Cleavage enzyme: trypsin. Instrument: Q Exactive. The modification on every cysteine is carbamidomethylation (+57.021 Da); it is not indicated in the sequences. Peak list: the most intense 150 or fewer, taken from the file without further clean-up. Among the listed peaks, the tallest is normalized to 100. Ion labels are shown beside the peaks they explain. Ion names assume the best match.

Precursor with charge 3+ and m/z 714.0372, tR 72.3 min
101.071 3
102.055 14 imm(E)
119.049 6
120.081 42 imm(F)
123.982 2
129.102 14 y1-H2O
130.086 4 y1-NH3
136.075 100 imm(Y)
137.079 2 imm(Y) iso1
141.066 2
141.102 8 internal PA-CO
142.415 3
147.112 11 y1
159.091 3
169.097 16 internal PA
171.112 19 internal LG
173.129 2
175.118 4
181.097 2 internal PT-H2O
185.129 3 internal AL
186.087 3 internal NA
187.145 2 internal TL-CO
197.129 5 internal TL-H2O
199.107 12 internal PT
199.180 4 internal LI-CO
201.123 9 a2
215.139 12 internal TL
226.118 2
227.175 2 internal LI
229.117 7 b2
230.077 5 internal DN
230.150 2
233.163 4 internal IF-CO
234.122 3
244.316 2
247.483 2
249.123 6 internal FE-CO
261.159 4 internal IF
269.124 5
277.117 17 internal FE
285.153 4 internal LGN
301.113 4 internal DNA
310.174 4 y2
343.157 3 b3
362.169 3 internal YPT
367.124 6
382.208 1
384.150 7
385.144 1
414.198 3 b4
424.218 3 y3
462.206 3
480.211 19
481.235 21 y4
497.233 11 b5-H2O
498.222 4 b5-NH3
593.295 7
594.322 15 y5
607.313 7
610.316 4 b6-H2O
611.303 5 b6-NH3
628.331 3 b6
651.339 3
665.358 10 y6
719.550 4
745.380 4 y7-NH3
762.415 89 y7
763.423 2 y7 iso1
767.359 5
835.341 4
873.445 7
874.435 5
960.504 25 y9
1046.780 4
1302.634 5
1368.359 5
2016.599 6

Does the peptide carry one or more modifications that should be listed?
None to report.

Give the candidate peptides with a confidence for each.
IDNATLIFEYPTPALGNYK (99%)

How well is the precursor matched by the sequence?
The mass error is +0.4 ppm, as the calculated m/z is 714.0369.

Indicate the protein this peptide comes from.
Uncharacterized protein (HMPREF9195_00874, A0AA87NN72, Treponema medium), residues 73 to 91.

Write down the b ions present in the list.
b2, b3, b4 and b6.

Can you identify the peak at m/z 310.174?
The peak at m/z 310.174 is assigned to y2, which represents the last 2 residues (YK), charge 1+.